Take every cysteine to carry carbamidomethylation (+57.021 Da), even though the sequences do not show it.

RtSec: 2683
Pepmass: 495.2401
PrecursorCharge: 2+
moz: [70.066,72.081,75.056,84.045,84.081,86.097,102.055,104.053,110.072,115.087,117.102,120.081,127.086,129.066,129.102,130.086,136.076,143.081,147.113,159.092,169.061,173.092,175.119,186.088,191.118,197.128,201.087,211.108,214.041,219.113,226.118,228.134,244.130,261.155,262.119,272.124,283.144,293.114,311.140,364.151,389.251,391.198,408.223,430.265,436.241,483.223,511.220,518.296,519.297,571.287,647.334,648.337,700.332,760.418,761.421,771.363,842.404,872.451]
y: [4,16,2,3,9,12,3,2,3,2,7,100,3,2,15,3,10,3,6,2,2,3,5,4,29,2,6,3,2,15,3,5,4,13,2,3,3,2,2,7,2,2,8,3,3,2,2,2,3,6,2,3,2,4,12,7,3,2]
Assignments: 147.113 y(1) +K | 261.155 y(2) +N | 408.223 y(3) +F | 571.287 y(4) +Y | 700.332 y(5) +E | 771.363 y(6) +A | 842.404 y(7) +A | 219.113 b(2) +FA | 129.102 y(1)-H2O | 130.086 y(1)-NH3 | 244.130 y(2)-NH3 | 391.198 y(3)-NH3 | 191.118 a(2) | 115.087 AA-CO internal | 143.081 AA internal | 173.092 AE-CO internal | 201.087 AE internal | 262.119 FN internal | 272.124 AAE internal | 283.144 YF-CO internal | 293.114 EY internal | 311.140 YF internal | 364.151 AEY internal | 511.220 AEYF internal | 84.045 imm(E-H2O) | 84.081 imm(K-NH3) | 102.055 imm(E) | 120.081 imm(F) | 136.076 imm(Y)
Best candidate: FAAEYFNK 0.99
PTMs: none | Molecular formula: C48H64N10O13 | Precursor mass error: +0.2 ppm | Backbone bonds with an ion: 7 of 7 | Protein's organism: Dreissena polymorpha

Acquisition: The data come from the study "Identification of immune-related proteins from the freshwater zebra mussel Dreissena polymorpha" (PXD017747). organism=Dreissena polymorpha. Digestion protease: trypsin. Tandem mass spectra were obtained on Q Exactive HF.